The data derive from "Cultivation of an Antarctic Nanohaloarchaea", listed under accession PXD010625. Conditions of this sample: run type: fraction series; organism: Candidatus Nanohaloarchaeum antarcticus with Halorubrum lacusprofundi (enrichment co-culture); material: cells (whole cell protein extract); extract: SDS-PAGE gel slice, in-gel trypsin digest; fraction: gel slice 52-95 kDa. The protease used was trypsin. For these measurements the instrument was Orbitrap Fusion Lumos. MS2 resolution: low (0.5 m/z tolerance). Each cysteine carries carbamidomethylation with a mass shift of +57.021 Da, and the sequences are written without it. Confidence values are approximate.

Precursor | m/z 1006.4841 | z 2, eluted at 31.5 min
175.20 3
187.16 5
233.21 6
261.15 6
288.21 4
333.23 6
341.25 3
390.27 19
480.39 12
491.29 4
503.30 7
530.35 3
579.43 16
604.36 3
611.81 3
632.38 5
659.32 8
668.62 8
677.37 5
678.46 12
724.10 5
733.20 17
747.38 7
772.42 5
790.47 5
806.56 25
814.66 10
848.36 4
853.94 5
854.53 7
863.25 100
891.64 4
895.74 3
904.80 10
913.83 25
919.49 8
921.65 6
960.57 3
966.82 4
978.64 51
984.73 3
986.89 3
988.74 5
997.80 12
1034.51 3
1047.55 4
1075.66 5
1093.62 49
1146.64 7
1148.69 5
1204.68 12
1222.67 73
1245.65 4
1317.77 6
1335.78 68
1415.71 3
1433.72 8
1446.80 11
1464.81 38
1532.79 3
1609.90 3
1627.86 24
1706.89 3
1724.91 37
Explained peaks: 863.25 [y15++]; 1222.67 [y11]; 1335.78 [y12]; 978.64 [y9]; 1093.62 [y10]; 1464.81 [y13]; 1724.91 [y15]; 806.56 [y7]; 913.83 [y16++]; 1627.86 [y14]; 733.20 [y13++]; 579.43 [y5]; 480.39 [y4]; 1204.68 [y11-H2O]; 678.46 [y6]; 997.80 [precursor-H2O++]; 1446.80 [y13-H2O]; 814.66 [y14++]; 904.80 [y16-H2O++]; 668.62 [y12++]; 1433.72 [b13]; 659.32 [b6-H2O]; 919.49 [b8]; 1317.77 [y12-H2O]; 333.23 [y3]; 921.65 [y8]; 1075.66 [y10-H2O]; 790.47 [b7]; 772.42 [b7-H2O]; 677.37 [b6]; 187.16 [b2]; 288.21 [b3]; 1532.79 [b14]; 530.35 [b5-H2O]; 1415.71 [b13-H2O]; 1706.89 [y15-H2O]; 960.57 [y9-H2O]; 1034.51 [b9]; 1609.90 [y14-H2O]; 175.20 [y1]; 611.81 [y11++]
Leading candidate: GETPYELEDGDKVVFSAR
Match probability: 0.99
Runners-up: none in contention
Mods: none; Backbone bonds with an ion: 15 of 17; Observed mass: 2010.954 Da; Order taken from the database: G1-E2, S16-A17